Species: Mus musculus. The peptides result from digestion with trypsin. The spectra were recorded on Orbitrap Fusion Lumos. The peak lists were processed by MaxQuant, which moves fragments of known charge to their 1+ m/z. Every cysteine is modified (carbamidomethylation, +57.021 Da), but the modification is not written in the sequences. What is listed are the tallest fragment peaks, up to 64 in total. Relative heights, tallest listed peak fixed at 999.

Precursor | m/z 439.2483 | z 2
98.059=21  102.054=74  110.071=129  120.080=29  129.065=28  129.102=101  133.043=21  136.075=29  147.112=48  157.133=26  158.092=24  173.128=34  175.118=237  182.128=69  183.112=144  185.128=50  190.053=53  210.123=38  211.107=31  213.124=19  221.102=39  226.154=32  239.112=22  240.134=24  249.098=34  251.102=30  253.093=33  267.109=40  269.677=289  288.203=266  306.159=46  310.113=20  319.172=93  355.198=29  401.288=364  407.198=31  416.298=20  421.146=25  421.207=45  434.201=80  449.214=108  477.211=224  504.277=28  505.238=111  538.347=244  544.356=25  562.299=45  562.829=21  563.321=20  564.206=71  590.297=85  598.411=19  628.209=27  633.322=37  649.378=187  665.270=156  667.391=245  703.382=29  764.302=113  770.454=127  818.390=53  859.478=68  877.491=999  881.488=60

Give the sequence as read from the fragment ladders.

For precursor m/z 439.2483 and charge 2+: neutral mass 876.482 Da.

Here is the y series, read from the C-terminus and starting from water plus a proton (19.018):
y1 175.118: +156.100 = R
y2 288.203: +113.085 = L/I
y3 401.288: +113.085 = L/I
y4 538.347: +137.059 = H
y5 667.391: +129.044 = E
The gap from the last y ion to the whole peptide (MH+) is 210.10, which corresponds to an open gap

The b ions, taken from the N-terminus, build up from a proton (1.007):
b(n) 211.107: +210.100 = an open gap
b(n) 477.211: +266.104 = a mass that would fit E + H
b(n) 590.297: +113.086 = L/I
b(n) 703.382: +113.085 = L/I
MH+ minus water minus the last b ion: 156.10 = R

From these steps alone: (210.100 Da)EHLLR. Leu and Ile weigh the same, so both are written L.

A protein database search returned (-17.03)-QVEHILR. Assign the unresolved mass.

The gap of 210.100 is (-17.03)-QV, calculated 210.100.
Total: 876.482 Da calculated, 876.482 Da from the precursor.

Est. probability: 95%
Identified fragments:
877.491,p
401.288,y3
269.677,y4++
288.203,y2
667.391,y5
538.347,y4
175.118,y1
477.211,b4
649.378,y5-H2O
183.112,a2
110.071,imm(H)
449.214,a4
590.297,b5
102.054,imm(E)
562.299,a5
267.109,internal EH
249.098,internal EH-H2O
211.107,b2
703.382,b6
158.092,y1-NH3
239.112,b4++